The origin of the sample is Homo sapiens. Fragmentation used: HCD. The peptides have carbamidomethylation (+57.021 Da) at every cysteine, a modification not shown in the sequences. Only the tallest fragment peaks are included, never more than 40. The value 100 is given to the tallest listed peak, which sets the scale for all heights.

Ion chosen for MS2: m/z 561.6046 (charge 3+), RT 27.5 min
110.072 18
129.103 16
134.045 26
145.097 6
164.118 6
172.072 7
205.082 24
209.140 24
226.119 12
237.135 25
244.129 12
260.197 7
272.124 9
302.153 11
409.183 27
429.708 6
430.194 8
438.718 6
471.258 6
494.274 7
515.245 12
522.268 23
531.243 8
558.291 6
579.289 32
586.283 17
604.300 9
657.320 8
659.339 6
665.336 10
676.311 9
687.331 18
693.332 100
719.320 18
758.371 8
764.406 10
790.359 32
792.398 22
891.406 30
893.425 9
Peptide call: HVGDLGNVTADKDGVAD, firm, 99%
Modified residues: none
Elemental formula: C69H111N21O28
Calculated monoisotopic mass: 1681.7907 Da
Precursor error: +0.7 ppm
Measured neutral mass: 1681.792 Da
Residues the ladder does not order: H1-V2, G3-D4, K12-V15
Peak assignments: {"H immonium": 110.07, "y1": 134.05, "internal GN": 172.07, "y2": 205.08, "a2": 209.14, "b2": 237.14, "internal DK": 244.13, "internal VGD": 272.12, "b4": 409.18, "internal ADKD": 430.19, "b9-NH3^2+": 438.72, "a5": 494.27, "b5": 522.27, "b6": 579.29, "y6-H2O": 586.28, "y6": 604.30, "a7": 665.34, "b7-NH3": 676.31, "b7": 693.33, "y7": 719.32, "a8": 764.41, "y8": 790.36, "b8": 792.40, "y9": 891.41}